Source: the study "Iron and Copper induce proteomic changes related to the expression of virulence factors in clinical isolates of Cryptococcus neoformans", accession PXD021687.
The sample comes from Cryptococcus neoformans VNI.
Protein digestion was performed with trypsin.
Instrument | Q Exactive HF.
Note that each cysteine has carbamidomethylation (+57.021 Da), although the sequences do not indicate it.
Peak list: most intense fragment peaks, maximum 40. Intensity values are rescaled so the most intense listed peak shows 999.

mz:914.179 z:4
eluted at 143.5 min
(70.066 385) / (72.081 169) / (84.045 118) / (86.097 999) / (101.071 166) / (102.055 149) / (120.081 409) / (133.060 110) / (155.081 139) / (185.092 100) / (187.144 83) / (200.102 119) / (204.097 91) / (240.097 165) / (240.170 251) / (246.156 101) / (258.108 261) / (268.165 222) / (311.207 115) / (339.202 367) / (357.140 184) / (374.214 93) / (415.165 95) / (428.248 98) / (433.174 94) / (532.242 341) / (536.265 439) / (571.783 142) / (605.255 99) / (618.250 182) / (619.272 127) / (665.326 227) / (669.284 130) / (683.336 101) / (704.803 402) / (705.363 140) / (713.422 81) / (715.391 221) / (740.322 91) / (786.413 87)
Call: NPENYFSDIEQAAFSPSTM(+15.99)VPGIAPSGDPMLQAR
Estimated probability: 0.60
Lower-ranked matches: none in contention
What each peak is: 70.07 -> Imm-P | 72.08 -> Imm-V | 84.05 -> Imm-E-18 | 86.10 -> Imm-L/I | 101.07 -> Imm-Q | 102.06 -> Imm-E | 120.08 -> Imm-F | 155.08 -> internal PG | 185.09 -> internal SP | 200.10 -> internal QA | 240.10 -> internal EQ-18 | 246.16 -> y2 | 258.11 -> internal EQ | 268.17 -> internal PGI | 339.20 -> internal PGIA | 357.14 -> internal PSGD | 374.21 -> y3 | 433.17 -> internal PSTM(+15.99) | 532.24 -> internal PSTM(+15.99)V | 536.27 -> y10^2+ | 571.78 -> y11^2+ | 618.25 -> b5 | 705.36 -> y14^2+ | 715.39 -> y6